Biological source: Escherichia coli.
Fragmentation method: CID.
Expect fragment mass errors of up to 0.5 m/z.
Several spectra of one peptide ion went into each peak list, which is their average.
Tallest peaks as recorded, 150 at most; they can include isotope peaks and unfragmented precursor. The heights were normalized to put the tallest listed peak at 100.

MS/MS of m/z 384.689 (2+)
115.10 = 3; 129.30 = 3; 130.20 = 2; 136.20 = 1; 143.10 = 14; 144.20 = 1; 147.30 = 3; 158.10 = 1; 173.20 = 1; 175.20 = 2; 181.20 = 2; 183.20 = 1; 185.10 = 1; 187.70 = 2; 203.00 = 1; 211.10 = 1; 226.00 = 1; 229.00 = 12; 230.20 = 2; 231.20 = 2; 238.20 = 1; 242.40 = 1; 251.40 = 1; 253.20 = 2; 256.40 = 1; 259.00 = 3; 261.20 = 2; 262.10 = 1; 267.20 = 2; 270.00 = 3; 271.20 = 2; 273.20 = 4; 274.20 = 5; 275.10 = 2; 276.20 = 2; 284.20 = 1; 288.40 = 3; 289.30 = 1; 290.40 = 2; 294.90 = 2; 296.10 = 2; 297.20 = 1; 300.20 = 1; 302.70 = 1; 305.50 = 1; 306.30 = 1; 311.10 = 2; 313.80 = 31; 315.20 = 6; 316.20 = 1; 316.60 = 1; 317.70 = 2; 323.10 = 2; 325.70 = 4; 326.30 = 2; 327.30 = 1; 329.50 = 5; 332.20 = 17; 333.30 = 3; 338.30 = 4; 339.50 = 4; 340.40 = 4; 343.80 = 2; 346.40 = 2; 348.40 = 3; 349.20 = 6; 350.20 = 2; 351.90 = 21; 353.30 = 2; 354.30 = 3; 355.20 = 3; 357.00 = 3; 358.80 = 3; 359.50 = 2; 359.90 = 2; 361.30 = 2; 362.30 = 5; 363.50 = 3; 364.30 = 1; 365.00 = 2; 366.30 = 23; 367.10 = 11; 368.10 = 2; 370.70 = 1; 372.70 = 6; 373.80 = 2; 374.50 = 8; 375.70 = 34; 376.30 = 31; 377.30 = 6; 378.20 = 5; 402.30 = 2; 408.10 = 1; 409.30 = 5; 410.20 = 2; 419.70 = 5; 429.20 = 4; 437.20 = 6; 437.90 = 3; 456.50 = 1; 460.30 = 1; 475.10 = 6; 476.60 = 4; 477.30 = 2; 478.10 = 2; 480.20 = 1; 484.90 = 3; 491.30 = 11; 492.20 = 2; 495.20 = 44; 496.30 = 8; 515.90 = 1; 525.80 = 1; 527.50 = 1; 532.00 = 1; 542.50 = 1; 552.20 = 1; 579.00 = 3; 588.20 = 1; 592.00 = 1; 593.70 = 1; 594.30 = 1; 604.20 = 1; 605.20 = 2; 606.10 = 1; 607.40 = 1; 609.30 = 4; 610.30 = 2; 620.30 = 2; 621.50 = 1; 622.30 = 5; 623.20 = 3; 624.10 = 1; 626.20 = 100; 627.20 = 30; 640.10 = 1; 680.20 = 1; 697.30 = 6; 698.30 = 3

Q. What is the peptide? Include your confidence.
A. AAMYGQK
P(correct): 99%

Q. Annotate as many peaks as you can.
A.
115.10: a2
143.10: b2
274.20: b3
313.80: y5(2+)
315.20: y3-17
332.20: y3
375.70: p-18(2+)
437.20: b4
495.20: y4
496.30: y4 isotope
609.30: y5-17
610.30: y5-17 isotope
622.30: b6
626.20: y5
627.20: y5 isotope
697.30: y6
698.30: y6 isotope

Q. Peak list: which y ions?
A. y3, y4, y5 and y6.

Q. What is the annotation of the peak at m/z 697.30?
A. The signal at m/z 697.30 is annotated y6: the last 6 residues (AMYGQK), charge 1+.

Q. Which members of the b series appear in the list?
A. b2, b3, b4 and b6.

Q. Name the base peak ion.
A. That's y5 at m/z 626.20, in other words the last 5 residues (MYGQK), charge 1+.